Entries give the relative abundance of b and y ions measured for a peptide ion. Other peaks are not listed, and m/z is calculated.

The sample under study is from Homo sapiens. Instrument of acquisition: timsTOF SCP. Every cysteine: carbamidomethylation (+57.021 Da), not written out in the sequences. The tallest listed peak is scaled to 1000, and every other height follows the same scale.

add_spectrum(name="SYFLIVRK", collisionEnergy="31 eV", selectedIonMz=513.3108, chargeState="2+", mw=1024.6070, data=[(398.171, 769, "b3"), (515.366, 565, "y4"), (628.450, 565, "y5"), (723.408, 176, "b6"), (775.519, 1000, "y6")])

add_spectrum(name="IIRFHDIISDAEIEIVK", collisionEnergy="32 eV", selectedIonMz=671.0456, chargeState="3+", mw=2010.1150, data=[(391.719, 752, "b6^2"), (448.261, 407, "b7^2"), (488.308, 244, "y4"), (504.803, 580, "b8^2"), (530.345, 302, "b4"), (605.833, 534, "b10^2"), (667.404, 193, "b5"), (705.872, 336, "b12^2"), (730.435, 1000, "y6"), (782.431, 227, "b6"), (801.472, 475, "y7"), (826.936, 521, "b14^2"), (895.515, 319, "b7"), (916.499, 260, "y8"), (1003.531, 214, "y9"), (1116.615, 311, "y10")])

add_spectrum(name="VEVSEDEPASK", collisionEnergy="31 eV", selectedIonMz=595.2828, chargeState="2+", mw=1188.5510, data=[(328.187, 569, "b3"), (531.277, 1000, "y5"), (646.304, 579, "y6"), (775.347, 971, "y7"), (862.379, 245, "y8"), (961.447, 480, "y9")])

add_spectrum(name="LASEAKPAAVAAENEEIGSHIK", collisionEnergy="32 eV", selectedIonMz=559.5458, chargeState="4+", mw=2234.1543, data=[(260.197, 278, "y2"), (327.700, 109, "y6^2"), (397.256, 644, "y3"), (401.203, 435, "b4"), (420.235, 300, "b9^2"), (456.743, 648, "y8^2"), (469.769, 987, "b10^2"), (472.240, 526, "b5"), (484.288, 261, "y4"), (505.287, 300, "b11^2"), (513.764, 165, "y9^2"), (541.309, 600, "y5"), (578.286, 465, "y10^2"), (600.335, 1000, "b6"), (613.804, 339, "y11^2"), (649.323, 130, "y12^2"), (654.393, 691, "y6"), (662.349, 835, "b14^2"), (698.857, 404, "y13^2"), (768.425, 270, "b8"), (783.436, 244, "y7"), (818.420, 535, "y16^2"), (839.462, 296, "b9"), (912.479, 113, "y8"), (938.531, 335, "b10"), (982.508, 378, "y19^2"), (1009.568, 283, "b11"), (1026.521, 91, "y9"), (1155.564, 344, "y10"), (1226.601, 196, "y11")])

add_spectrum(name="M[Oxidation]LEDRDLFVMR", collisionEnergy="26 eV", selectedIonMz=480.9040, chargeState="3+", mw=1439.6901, data=[(276.652, 465, "y4^2"), (306.159, 550, "y2"), (388.666, 1000, "b6^2"), (390.169, 315, "b3"), (405.228, 405, "y3"), (468.758, 750, "y7^2"), (526.271, 465, "y8^2"), (552.296, 520, "y4"), (590.793, 480, "y9^2"), (647.335, 555, "y10^2"), (665.380, 430, "y5"), (889.408, 240, "b7")])

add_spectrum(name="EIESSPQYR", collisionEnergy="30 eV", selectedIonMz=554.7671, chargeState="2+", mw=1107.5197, data=[(243.134, 606, "b2"), (338.182, 683, "y2"), (372.177, 503, "b3"), (459.209, 394, "b4"), (466.241, 306, "y3"), (563.294, 1000, "y4"), (650.326, 628, "y5"), (737.358, 891, "y6"), (771.352, 224, "b7"), (866.400, 875, "y7"), (934.415, 109, "b8"), (979.484, 235, "y8")])

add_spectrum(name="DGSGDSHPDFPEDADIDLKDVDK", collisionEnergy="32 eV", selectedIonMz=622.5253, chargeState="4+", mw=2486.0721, data=[(262.140, 904, "y2"), (359.211, 974, "y6^2"), (473.266, 1000, "y8^2"), (476.235, 385, "y4"), (530.780, 487, "y9^2"), (604.330, 58, "y5"), (623.812, 564, "y11^2"), (717.414, 487, "y6"), (736.859, 647, "y13^2"), (832.441, 308, "y7"), (916.433, 737, "y16^2"), (945.525, 391, "y8"), (1015.375, 410, "b10"), (1060.552, 295, "y9")])

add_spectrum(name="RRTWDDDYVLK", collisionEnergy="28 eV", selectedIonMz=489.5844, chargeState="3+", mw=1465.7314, data=[(260.197, 364, "y2"), (358.185, 316, "b5^2"), (415.699, 601, "b6^2"), (473.212, 1000, "b7^2"), (522.329, 279, "y4"), (554.744, 833, "b8^2"), (604.278, 513, "b9^2"), (637.356, 260, "y5"), (660.820, 583, "b10^2"), (830.390, 155, "b6"), (867.409, 155, "y7"), (945.417, 57, "b7"), (1108.481, 155, "b8"), (1207.549, 187, "b9")])